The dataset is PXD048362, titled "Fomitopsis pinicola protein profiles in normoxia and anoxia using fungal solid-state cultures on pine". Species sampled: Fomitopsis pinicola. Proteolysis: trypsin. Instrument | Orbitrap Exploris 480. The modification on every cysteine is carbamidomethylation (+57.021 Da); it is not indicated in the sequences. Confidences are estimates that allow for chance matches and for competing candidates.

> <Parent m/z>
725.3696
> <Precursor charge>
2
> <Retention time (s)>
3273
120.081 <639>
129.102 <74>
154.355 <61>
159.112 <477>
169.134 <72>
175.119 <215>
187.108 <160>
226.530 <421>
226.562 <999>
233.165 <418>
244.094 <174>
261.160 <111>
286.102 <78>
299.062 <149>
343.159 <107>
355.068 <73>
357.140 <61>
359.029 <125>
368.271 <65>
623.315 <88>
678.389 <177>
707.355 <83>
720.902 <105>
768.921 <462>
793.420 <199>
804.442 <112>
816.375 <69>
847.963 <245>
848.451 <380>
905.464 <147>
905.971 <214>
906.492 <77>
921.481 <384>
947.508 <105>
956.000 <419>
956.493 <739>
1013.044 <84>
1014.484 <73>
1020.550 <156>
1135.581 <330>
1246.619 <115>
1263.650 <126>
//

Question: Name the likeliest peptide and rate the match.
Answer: SVQDVQDNLYLR
ID confidence: firm, 99%

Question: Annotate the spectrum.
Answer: y1 (175.119); y5 (678.389); y6 (793.420); y7 (921.481); y8 (1020.550); y9 (1135.581); b2 (187.108); y10-NH3 (1246.619); y10-H2O(2+) (623.315); a2 (159.112); int. VQD (343.159)

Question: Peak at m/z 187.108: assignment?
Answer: Peak m/z 187.108 -> b2: the first 2 residues (SV), charge 1+.

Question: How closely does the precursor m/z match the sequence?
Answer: Calculated m/z: 725.3703; error: -0.9 ppm.

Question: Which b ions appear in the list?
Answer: b2.

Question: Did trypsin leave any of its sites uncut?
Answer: Missed sites: 0.